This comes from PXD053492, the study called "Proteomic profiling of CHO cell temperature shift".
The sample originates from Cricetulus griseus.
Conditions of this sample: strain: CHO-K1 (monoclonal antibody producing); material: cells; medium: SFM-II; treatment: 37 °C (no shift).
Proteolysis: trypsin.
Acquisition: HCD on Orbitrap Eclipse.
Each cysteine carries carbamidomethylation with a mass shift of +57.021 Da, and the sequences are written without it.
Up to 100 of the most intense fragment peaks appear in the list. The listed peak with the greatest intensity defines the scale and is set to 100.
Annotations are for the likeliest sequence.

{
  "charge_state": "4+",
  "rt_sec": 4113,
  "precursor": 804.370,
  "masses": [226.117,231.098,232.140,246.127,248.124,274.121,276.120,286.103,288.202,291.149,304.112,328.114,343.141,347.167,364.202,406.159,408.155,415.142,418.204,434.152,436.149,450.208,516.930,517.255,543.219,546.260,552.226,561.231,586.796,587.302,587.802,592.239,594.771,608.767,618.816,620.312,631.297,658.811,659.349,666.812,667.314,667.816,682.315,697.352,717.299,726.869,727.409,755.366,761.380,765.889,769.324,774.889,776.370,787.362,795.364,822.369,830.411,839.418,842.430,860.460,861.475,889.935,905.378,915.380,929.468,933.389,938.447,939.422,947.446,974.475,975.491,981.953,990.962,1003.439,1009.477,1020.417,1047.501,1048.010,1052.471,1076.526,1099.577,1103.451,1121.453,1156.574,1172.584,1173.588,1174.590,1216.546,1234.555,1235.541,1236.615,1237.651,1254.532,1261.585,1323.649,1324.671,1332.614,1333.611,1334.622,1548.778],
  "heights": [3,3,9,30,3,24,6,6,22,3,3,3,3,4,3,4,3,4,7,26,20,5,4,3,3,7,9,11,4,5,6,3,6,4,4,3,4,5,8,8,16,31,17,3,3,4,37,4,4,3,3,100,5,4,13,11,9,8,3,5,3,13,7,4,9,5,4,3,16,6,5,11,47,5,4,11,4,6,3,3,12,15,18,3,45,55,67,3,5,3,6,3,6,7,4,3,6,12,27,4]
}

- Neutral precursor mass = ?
  3213.451 Da, from (m/z − 1.00728) × 4.

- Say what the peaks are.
  int(PGA) at 226.117, int(TE) at 231.098, a3 at 248.124, b3 at 276.120, int(SDT-H2O) at 286.103, y2 at 288.202, int(SDT) at 304.112, y6^2+ at 364.202, int(PGASH) at 450.208, y15^3+ at 516.930, b10-H2O^2+ at 552.226, b10^2+ at 561.231, b11-H2O^2+ at 608.767, y11^2+ at 618.816, y6 at 727.409, y15-H2O^2+ at 765.889, b14^2+ at 769.324, y15^2+ at 774.889, y16-H2O^2+ at 830.411, y16^2+ at 839.418, y7 at 842.430, y17^2+ at 889.935, b8 at 905.378, y8 at 929.468, y18-H2O^2+ at 938.447, y18^2+ at 947.446, y19-H2O^2+ at 981.953, y19^2+ at 990.962, y28^3+ at 1009.477, b9 at 1020.417, y20^2+ at 1047.501, y20^2+ M+1 at 1048.010, y10 at 1099.577, b10-H2O at 1103.451, b10 at 1121.453, b11-H2O at 1216.546, b11 at 1234.555, b24-H2O^2+ at 1235.541, y11 at 1236.615, y12 at 1323.649, y15 at 1548.778

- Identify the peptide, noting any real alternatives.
  STSENKEEDTLSDTEPGASHGLSDPNLDLR
Confidence: firm
Likely co-fragmented peptide: CLCPTDTVLQADGR (2+), giving y2 at 232.140, b2 at 274.121, y3 at 347.167, y4 at 418.204, b3 at 434.152, y5 at 546.260, y6 at 659.349, y11 at 1172.584, y12 at 1332.614